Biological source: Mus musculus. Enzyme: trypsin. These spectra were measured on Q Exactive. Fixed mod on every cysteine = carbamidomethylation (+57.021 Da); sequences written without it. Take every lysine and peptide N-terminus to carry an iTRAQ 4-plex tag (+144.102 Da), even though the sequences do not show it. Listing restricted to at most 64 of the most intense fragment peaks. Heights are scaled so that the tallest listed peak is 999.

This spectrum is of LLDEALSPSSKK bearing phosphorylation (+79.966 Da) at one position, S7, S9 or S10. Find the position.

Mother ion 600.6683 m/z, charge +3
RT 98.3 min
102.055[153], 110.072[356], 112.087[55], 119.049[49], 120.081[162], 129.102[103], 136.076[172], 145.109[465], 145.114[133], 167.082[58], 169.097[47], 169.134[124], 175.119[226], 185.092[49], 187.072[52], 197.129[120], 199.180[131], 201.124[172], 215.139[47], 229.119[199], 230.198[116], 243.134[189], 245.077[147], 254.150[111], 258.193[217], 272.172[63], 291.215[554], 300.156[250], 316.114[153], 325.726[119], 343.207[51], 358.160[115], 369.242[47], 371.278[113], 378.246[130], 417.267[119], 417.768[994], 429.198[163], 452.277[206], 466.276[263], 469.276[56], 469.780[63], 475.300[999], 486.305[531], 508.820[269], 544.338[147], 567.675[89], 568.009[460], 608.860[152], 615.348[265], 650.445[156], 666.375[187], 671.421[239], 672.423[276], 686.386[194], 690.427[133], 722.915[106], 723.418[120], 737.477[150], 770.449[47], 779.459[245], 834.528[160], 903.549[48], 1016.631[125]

When tested against y5^2+ at 417.768, y4 at 737.477 and y5 at 834.528, the placement at S7 holds and the placement at S9 does not. y5^2+ at 417.768, y3 at 650.445 and y5 at 834.528: consistent with S7, not with S10. The modification sits at S7, so the peptide is LLDEALS(ph)PSSKK.

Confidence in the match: 99%
Ions assigned:
ion	m/z
y1	291.215
y3	650.445
y3^2+	325.726
y4	737.477
y4^2+	369.242
y5	834.528
y5^2+	417.768
b1	258.193
b2	371.278
b3	486.305
b4	615.348
b5	686.386
y6-98	903.549
y6-98^2+	452.277
y7-98	1016.631
y7-98^2+	508.820
y8-98^2+	544.338
y9-98^2+	608.860
y10-98^2+	666.375
y11-98^2+	722.915
a1	230.198
p-98^3+	568.009
PS-18 internal	167.082
PS internal	185.092
LD-28 internal	201.124
LD internal	229.119
DE internal	245.077
DEA internal	316.114
LDE internal	358.160
LDEA internal	429.198
Imm-E	102.055
tag ion	145.109
y11-98^2+ iso1	723.418